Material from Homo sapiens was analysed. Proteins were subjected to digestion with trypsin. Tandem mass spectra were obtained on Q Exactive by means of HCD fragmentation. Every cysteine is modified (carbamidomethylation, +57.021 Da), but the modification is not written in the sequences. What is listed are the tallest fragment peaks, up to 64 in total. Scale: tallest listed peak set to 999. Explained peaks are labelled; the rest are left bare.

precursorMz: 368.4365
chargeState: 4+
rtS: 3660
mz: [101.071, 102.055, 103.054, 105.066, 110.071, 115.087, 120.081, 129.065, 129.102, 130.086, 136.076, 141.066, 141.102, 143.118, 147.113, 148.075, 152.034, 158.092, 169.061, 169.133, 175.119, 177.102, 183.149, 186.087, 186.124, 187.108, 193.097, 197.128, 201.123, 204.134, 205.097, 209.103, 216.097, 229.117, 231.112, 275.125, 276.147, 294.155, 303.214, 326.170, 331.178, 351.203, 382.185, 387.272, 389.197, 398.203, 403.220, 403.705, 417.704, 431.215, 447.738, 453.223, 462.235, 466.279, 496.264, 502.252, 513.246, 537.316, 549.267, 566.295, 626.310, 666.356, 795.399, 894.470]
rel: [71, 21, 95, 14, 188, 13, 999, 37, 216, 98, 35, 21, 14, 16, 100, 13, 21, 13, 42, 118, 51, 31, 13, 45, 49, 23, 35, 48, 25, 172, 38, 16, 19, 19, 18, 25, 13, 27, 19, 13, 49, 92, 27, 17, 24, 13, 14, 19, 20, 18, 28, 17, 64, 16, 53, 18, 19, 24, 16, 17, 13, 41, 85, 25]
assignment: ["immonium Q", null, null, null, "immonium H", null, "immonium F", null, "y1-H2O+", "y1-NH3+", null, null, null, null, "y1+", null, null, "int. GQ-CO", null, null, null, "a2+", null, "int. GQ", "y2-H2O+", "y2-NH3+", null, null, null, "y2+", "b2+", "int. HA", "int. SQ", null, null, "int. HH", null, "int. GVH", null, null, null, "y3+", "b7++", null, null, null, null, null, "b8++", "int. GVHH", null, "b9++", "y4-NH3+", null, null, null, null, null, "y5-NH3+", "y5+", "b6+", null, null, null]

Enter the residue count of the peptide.
Length: 14 residues.

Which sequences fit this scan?
FGQGVHHAASQFGK 99%

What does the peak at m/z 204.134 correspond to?
m/z 204.134 is identified as y2+, representing the last 2 residues (GK), charge 1+.

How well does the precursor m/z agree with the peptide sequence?
Error in ppm: +0.3 (calculated m/z 368.4364).

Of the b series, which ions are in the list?
b2, b6, b7, b8 and b9.

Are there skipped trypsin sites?
No missed sites.